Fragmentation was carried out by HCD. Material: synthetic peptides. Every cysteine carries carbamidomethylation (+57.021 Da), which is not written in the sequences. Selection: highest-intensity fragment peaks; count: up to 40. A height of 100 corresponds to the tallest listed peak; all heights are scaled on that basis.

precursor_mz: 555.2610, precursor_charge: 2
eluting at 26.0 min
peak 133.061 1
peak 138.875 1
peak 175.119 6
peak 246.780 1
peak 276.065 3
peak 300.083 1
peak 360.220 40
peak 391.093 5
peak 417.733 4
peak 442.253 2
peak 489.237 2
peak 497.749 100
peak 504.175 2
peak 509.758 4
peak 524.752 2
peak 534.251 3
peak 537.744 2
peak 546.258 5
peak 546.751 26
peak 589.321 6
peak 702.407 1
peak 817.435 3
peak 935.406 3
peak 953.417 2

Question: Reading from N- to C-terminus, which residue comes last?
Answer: Arginine, R.

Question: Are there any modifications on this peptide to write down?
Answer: Modifications to report: none.

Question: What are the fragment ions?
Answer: y1 (175.12), b2 (276.07), y5^2 (360.22), b3 (391.09), y6^2 (417.73), y3-17 (442.25), y7-17^2 (489.24), y7^2 (497.75), b4 (504.18), parent-18^2 (546.26), parent-17^2 (546.75), y4-17 (589.32), y5-17 (702.41), y6-17 (817.44), b7 (935.41)

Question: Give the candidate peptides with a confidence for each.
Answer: DCDLFQRR
Estimated probability: 0.99

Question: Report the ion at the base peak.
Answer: The identity of the m/z 497.749 peak is y7^2: the last 7 residues (CDLFQRR), charge 2+.

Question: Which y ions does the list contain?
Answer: y1, y5, y6 and y7.

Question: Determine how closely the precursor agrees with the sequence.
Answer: Expected m/z 555.2615; deviation -0.8 ppm.

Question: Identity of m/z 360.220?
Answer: Ion y5^2 is the peak at m/z 360.220: the last 5 residues (LFQRR), charge 2+.